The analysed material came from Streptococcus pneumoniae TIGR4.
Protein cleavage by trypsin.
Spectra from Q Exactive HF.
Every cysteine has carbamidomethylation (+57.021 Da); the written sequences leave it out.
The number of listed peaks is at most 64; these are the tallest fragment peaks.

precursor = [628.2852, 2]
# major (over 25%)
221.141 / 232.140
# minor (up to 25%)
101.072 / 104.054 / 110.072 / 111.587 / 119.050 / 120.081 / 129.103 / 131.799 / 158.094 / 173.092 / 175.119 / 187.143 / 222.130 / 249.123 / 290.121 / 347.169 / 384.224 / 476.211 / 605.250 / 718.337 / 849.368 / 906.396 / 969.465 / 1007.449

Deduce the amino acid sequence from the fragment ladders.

The precursor's neutral mass is 1254.556 Da, given m/z 628.2852 and charge 2+.

y series, reading in from the C-terminus, initial value water plus a proton (19.018):
y1 175.119: +156.101 = R
y2 232.140: +57.021 = G
y3 347.169: +115.029 = a gap consistent with D
y4 476.211: +129.042 = E
y5 605.250: +129.039 = E
y6 718.337: +113.087 = L/I
y7 849.368: +131.031 = M
y8 906.396: +57.028 = G
y9 1007.449: +101.053 = T
Remainder from the last y ion to MH+: 248.11 = a gap that could be F + T

These singly charged ions give only part of the sequence: <248.11>TGMLEE<115.029>GR. L = Leu or Ile.

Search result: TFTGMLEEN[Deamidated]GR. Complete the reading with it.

TF weighs 248.116, for the gap of 248.11.
N[Deamidated] weighs 115.027, for the gap of 115.029.
The whole peptide comes to 1254.555 Da, against 1254.556 measured.

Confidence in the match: 0.99
Marked peaks: 104.054 imm M; 120.081 imm F; 158.094 y1-NH3; 175.119 y1; 232.140 y2; 249.123 b2; 347.169 y3; 476.211 y4; 605.250 y5; 718.337 y6; 849.368 y7; 906.396 y8; 1007.449 y9